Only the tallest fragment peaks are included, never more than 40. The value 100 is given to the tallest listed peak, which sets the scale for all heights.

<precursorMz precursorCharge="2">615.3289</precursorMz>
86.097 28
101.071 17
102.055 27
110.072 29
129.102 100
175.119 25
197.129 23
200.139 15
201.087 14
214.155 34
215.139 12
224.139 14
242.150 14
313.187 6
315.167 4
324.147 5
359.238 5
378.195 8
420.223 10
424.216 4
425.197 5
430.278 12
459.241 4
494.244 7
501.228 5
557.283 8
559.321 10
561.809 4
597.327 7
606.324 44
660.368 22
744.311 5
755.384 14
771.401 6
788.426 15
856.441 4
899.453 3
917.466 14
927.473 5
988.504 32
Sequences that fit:
1) QLAEQTEALAR	0.99
Molecular formula: C51H88N16O19
Bonds covered: 8 of 10
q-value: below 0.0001
From protein: E3 ubiquitin-protein ligase TRIM35 (Trim35, Q8C006)
Residues: 226-236
Organism: Mus musculus
Fragment assignments:
86.097,Imm-L/I
101.071,a1
102.055,Imm-E
175.119,y1
201.087,internal AE
214.155,a2
224.139,b2-H2O
242.150,b2
313.187,b3
359.238,y3
424.216,b4-H2O
430.278,y4
459.241,y8^2+
559.321,y5
606.324,precursor-H2O^2+
660.368,y6
771.401,y7-NH3
788.426,y7
899.453,y8-H2O
917.466,y8
988.504,y9

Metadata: Organism of origin: Mus musculus. Conditions of this sample: material: nuclear extract; extract: GFP-trap immunoprecipitate. The sample was digested using trypsin. Mass spectrometer: Q Exactive HF-X. Fragmentation method: HCD.